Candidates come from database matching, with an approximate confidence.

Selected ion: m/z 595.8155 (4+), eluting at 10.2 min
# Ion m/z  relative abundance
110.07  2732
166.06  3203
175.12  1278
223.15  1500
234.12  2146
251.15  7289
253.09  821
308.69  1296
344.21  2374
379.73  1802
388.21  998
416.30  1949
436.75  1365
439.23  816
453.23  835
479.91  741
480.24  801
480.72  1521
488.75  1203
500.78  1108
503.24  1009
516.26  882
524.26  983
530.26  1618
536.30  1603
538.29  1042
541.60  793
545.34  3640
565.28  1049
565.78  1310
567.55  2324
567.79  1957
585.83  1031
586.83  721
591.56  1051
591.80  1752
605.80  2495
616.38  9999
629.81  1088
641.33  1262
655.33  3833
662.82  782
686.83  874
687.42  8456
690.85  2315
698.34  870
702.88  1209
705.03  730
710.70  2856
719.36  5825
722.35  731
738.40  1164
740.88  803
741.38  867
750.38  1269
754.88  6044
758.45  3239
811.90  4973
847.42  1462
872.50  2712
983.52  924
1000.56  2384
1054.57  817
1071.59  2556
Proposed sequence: IHHDKHHAAYVAGANAAAEKLR (very high, 99%)
Mods: none
Elemental formula: C104H162N36O29
Mass error: +0.9 ppm
Explained intensity: 83%
Cleavages seen: 19 of 21
Organism: Akkermansia muciniphila
Precursor neutral mass: 2379.233 Da
Order not fixed by the main ion series: K5-H6, K20-L21
Annotation:
y(1)+: 175.12
y(3)+: 416.30
y(4)+: 545.34
y(5)+: 616.38
y(5)++: 308.69
y(6)+: 687.42
y(6)++: 344.21
y(7)+: 758.45
y(7)++: 379.73
y(8)+: 872.50
y(8)++: 436.75
y(10)+: 1000.56
y(10)++: 500.78
y(11)+: 1071.59
y(11)++: 536.30
y(12)++: 585.83
y(14)++: 702.88
y(15)++: 738.40
y(16)+++: 538.29
y(20)+++: 710.70
y(21)++++: 567.55
b(2)+: 251.15
b(3)+: 388.21
b(4)+: 503.24
b(7)++: 453.23
b(8)++: 488.75
b(9)++: 524.26
b(10)++: 605.80
b(11)++: 655.33
b(12)++: 690.85
b(13)++: 719.36
b(13)+++: 479.91
b(14)++: 754.88
b(15)++: 811.90
b(15)+++: 541.60
b(16)++: 847.42
b(16)+++: 565.28
y(10)-NH3+: 983.52
y(11)-NH3+: 1054.57
b(6)-H2O+: 750.38
a(2)+: 223.15
precursor-NH3++++: 591.56
HD internal: 253.09
imm(H): 110.07
b(13)+++ M+1: 480.24
y(21)++++ M+1: 567.79

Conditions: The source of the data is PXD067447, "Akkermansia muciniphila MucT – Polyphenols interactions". The origin of the sample is Akkermansia muciniphila ATCC BAA-835. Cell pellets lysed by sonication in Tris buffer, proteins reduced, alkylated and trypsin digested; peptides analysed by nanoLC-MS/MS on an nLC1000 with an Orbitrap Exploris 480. Recorded for this sample: strain: MucT (ATCC BAA-835); material: cells; medium: basal medium; treatment: vehicle control; time: 12 h. Enzyme: trypsin. Setup: Orbitrap Exploris 480, HCD.